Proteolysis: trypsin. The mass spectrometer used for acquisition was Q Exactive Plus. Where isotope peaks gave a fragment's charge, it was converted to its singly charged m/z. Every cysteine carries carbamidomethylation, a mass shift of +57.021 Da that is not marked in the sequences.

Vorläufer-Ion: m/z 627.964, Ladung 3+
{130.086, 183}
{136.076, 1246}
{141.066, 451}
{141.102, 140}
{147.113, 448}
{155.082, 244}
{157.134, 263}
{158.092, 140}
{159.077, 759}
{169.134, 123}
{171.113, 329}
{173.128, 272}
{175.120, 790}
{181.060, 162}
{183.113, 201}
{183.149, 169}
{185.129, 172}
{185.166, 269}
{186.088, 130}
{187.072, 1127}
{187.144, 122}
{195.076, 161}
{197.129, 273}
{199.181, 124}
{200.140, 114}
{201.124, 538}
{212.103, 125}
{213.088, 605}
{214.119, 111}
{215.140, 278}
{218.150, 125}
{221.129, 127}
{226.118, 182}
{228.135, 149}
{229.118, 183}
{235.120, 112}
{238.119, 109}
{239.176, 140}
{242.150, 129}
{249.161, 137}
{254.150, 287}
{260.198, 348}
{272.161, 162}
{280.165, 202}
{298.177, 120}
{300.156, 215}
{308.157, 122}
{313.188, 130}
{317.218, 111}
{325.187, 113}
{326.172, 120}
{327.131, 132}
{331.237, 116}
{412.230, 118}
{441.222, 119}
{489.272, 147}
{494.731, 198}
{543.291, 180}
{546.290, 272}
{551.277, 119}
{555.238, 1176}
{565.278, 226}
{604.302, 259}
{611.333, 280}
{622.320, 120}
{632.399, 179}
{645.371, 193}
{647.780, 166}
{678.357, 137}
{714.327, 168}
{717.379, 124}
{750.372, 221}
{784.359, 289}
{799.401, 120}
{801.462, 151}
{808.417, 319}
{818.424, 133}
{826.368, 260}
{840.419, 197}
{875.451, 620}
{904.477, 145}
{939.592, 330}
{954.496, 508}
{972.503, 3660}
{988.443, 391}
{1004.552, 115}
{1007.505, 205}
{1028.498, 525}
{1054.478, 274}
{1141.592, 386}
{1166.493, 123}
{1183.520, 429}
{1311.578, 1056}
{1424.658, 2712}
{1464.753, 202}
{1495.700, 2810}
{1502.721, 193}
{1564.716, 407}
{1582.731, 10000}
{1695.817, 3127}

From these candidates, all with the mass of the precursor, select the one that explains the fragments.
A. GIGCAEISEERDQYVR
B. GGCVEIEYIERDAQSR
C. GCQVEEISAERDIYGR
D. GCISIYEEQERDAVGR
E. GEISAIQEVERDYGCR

E, GEISAIQEVERDYGCR. Matched fragment ions of the b and y series: 3 for A, 1 for B, 1 for C, 2 for D and 12 for E.

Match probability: 99%
Matched peaks:
136.076  imm(Y)
157.134  int(AI-CO)
158.092  y1-NH3
159.077  a2
173.128  int(IS-CO)
175.120  y1
183.113  int(IS-H2O)
185.129  int(AI)
187.072  b2
201.124  int(IS)
229.118  int(EV)
242.150  int(IQ)
272.161  a3
300.156  b3
313.188  int(AIQ)
555.238  y4
647.780  y10-NH3^2
826.368  y6
1054.478  y8
1166.493  y9-NH3
1183.520  y9
1311.578  y10
1424.658  y11
1495.700  y12
1564.716  y13-H2O
1582.731  y13
1695.817  y14